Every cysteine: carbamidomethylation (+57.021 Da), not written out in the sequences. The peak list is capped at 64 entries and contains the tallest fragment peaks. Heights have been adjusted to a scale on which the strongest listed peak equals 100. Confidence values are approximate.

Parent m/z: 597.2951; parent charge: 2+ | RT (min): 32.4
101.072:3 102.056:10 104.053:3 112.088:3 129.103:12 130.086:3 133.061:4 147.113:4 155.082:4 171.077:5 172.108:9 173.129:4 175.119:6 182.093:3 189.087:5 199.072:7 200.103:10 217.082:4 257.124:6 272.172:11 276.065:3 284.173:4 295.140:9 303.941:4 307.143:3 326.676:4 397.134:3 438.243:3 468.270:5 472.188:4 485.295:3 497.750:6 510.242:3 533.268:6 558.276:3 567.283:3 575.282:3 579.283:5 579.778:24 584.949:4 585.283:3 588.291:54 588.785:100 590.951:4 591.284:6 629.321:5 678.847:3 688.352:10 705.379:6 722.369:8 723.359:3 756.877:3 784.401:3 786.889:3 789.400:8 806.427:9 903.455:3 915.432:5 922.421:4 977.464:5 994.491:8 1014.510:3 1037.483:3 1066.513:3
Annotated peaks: a(1) = 101.072 | Imm-M = 104.053 | Imm-R-NH3 = 112.088 | a(2) = 172.108 | y(1) = 175.119 | b(2)-H2O = 182.093 | b(2) = 200.103 | b(3) = 257.124 | y(2) = 272.172 | y(4)-NH3 = 468.270 | b(5)-NH3 = 472.188 | y(4) = 485.295 | y(9)^2 = 497.750 | b(10)^2 = 510.242 | y(10)^2 = 533.268 | parent-H2O^2 = 588.291 | parent-NH3^2 = 588.785 | y(6)-NH3 = 688.352 | y(6) = 705.379 | y(7)-NH3 = 789.400 | y(7) = 806.427 | b(9) = 922.421 | y(9)-NH3 = 977.464 | y(9) = 994.491
Plausible peptides: {"QAGMTGYGRPR": 0.99}
PTMs: none; Formula: C49H80N18O15S; Error: -1.2 ppm; Bond coverage: 8 of 10; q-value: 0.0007; Organism: Mus musculus; Precursor neutral mass: 1192.576 Da

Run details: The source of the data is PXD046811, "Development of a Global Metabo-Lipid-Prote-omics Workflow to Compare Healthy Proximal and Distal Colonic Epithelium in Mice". Species: Mus musculus. Experimental condition: genotype: wild type; health: healthy. Proteolysis was carried out with trypsin. Which instrument and fragmentation? Q Exactive HF-X and HCD.